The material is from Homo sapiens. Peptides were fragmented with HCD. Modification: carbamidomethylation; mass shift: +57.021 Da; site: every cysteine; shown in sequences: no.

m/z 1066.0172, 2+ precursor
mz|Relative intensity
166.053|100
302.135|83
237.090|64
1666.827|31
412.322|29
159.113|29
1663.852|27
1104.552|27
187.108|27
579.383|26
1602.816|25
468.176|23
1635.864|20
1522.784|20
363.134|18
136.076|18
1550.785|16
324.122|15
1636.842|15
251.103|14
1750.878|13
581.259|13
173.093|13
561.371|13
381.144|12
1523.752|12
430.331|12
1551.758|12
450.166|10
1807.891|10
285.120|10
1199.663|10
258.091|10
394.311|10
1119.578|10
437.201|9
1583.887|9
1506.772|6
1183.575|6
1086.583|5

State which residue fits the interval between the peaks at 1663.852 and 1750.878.
That is a gap of 87.026, so it matches serine (S) (residue mass 87.032).

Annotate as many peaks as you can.
136.076  immonium Y
159.113  a2
166.053  y1
173.093  y2-CH4SO
187.108  b2
237.090  y2
251.103  internal SY
258.091  internal PC
302.135  b3
324.122  y3
363.134  y4-H2O
381.144  y4
450.166  y5-H2O
468.176  y5
581.259  y6
1104.552  b9
1119.578  y11-CH4SO
1183.575  y11
1551.758  y14-H2O
1635.864  a14
1663.852  b14
1666.827  y15
1750.878  b15
1807.891  b16

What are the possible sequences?
1. SVDYPCLLRPSYVLSGSAM(+15.99) [0.99]

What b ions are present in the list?
b2, b3, b9, b14, b15 and b16.